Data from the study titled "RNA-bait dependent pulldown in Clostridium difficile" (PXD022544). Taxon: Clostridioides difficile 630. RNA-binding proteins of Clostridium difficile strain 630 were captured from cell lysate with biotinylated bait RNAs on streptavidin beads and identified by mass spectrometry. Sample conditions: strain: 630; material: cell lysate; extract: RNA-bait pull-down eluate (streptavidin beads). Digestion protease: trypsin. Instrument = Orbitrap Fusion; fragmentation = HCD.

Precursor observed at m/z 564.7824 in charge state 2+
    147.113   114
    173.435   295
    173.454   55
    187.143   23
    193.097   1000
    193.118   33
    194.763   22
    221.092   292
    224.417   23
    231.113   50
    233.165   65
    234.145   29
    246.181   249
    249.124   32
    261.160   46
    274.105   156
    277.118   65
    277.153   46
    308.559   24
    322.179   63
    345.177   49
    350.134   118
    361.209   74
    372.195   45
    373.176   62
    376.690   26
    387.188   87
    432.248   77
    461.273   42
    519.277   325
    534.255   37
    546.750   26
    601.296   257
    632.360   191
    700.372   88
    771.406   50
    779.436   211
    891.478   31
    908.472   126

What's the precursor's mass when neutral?
(m/z − 1.00728) × 2 = 1127.550 Da.

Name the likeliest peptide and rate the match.
GYEFISADVK
Confidence: 0.99

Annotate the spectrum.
{"y1": 147.113, "a2": 193.097, "b2": 221.092, "internal FI-CO": 233.165, "y2": 246.181, "internal EF-CO": 249.124, "internal FI": 261.160, "internal SAD": 274.105, "internal EF": 277.118, "b3": 350.134, "y3": 361.209, "internal ISAD": 387.188, "y4": 432.248, "y5": 519.277, "y6": 632.360, "y7": 779.436, "y8": 908.472}

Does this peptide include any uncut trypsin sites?
No.